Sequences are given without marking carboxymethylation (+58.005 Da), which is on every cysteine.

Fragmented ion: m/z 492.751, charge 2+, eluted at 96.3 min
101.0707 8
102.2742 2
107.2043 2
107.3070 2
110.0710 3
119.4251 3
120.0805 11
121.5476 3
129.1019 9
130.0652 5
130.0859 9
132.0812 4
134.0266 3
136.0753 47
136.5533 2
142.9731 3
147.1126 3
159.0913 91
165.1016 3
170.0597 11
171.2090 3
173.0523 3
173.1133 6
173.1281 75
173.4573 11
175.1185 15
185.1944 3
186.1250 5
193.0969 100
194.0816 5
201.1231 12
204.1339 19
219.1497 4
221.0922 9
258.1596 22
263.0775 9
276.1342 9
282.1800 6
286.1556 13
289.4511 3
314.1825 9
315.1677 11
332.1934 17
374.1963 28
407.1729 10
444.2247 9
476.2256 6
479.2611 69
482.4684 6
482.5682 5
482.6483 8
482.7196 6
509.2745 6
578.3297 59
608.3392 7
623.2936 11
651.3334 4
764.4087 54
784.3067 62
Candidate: GYWVFQGK, 99%
PTMs: none; Calculated mass: 983.4865 Da; Backbone bonds with an ion: 6 of 7; Precursor neutral mass: 983.487 Da; Order not fixed by the main ion series: G1-Y2
Peak identities: 193.10 (a2), 159.09 (imm. W), 479.26 (y4), 578.33 (y5), 764.41 (y6), 136.08 (imm. Y), 374.20 (y6-NH3 2+), 258.16 (internal WV-CO), 204.13 (y2), 332.19 (y3), 286.16 (internal WV), 315.17 (y3-NH3), 120.08 (imm. F), 407.17 (b3), 130.09 (y1-NH3), 221.09 (b2), 314.18 (y3-H2O), 276.13 (internal FQ), 129.10 (y1-H2O), 101.07 (imm. Q), 186.13 (y2-H2O), 147.11 (y1)

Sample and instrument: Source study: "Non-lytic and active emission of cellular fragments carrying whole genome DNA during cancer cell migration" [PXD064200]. The sample was taken from Mus musculus. The peptides result from digestion with trypsin. Spectrometer: Orbitrap Fusion.